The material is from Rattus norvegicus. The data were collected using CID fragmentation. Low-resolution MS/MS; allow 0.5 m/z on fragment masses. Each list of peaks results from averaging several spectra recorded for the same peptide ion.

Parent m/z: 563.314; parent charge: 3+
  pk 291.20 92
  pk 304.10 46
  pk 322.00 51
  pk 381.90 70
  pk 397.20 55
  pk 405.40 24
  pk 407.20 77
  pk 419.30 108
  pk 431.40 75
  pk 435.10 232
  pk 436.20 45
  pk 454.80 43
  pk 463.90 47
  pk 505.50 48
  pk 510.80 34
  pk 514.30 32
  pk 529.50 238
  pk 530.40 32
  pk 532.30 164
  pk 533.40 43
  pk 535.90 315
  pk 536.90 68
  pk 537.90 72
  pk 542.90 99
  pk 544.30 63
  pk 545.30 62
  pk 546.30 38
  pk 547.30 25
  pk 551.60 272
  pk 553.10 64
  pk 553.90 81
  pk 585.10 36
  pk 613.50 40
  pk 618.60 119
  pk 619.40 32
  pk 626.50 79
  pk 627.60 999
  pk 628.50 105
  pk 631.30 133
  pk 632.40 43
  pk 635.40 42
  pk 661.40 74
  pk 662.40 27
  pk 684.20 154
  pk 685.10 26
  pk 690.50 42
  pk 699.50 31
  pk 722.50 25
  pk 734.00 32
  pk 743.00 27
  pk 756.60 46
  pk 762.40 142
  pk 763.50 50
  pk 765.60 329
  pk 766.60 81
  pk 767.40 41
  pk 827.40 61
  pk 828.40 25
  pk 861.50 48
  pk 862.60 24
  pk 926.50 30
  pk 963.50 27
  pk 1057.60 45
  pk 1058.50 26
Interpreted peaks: y3 +SGK at 291.20, y4 +Q at 419.30, y6 +EL at 661.40, y7 +T at 762.40, y8 +V at 861.50, y8^2+ at 431.40, y10 +PV at 1057.60, y10^2+ at 529.50, y12^2+ +PV at 627.60, y13^2+ +I at 684.20, y14^2+ +Y at 765.60, b4 at 435.10, b6 +PV at 631.30, b8 +PV at 827.40, b9 +V at 926.50, b12^2+ +TEL at 635.40, y12-H2O^2+ at 618.60, b3-H2O at 304.10, y5 or b5 at 532.30, b4 13C at 436.20, b6 13C at 632.40, y6 13C at 662.40, y7 13C at 763.50, b8 13C at 828.40, y8 13C at 862.60, y10 13C at 1058.50
Sequence: GTYIPVPVVTELQSGK
Estimated confidence: 0.99
Lower-ranked matches: none
Mods: none | Monoisotopic mass: 1686.9192 Da | Intensity explained: 59% | Bond coverage: 9 of 15